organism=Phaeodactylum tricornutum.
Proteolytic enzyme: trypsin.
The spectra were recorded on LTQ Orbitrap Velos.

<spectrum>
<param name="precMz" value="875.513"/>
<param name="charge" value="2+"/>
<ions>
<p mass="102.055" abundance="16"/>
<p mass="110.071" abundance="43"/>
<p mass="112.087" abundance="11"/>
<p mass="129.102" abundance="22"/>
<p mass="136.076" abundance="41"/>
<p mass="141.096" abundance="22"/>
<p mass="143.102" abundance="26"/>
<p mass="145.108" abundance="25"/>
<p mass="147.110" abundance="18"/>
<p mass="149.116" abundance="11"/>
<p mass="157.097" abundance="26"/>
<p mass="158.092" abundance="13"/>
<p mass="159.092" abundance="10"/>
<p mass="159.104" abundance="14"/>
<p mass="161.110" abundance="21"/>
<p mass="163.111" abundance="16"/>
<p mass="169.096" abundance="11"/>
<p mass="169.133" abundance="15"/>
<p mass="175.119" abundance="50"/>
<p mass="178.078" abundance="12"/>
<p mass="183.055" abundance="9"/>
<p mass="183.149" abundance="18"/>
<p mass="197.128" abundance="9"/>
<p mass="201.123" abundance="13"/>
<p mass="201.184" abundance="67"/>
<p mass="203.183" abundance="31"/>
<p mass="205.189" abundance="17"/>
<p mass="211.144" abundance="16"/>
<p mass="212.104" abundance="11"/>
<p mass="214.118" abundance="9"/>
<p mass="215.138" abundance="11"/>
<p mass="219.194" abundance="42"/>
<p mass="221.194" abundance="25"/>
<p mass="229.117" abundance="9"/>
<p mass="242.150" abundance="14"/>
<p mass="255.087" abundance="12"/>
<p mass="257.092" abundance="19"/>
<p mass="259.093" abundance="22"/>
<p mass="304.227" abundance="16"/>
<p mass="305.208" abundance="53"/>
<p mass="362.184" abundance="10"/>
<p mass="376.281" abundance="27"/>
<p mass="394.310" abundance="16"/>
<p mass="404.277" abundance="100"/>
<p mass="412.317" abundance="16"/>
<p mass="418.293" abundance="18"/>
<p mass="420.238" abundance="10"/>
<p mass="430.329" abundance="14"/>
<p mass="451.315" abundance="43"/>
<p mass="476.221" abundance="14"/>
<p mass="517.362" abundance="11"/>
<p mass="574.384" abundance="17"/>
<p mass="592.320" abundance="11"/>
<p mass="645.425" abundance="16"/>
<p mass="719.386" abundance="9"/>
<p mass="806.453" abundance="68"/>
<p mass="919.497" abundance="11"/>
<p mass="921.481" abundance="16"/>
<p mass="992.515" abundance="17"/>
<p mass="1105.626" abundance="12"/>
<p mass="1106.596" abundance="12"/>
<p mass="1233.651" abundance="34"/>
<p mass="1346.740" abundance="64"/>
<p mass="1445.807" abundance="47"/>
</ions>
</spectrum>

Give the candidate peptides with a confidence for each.
(itraq8)-VLGALADTLVNFGR
Certainty: 99%

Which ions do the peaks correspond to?
404.277 b1, 806.453 y7, 1346.740 y13, 175.119 y1, 1233.651 y12, 376.281 a1, 574.384 b3, 992.515 y9, 645.425 b4, 921.481 y8, 476.221 y4-NH3, 242.150 internal LGA, 158.092 y1-NH3, 592.320 y5, 112.087 immonium R-NH3, 517.362 b2, 362.184 y3-NH3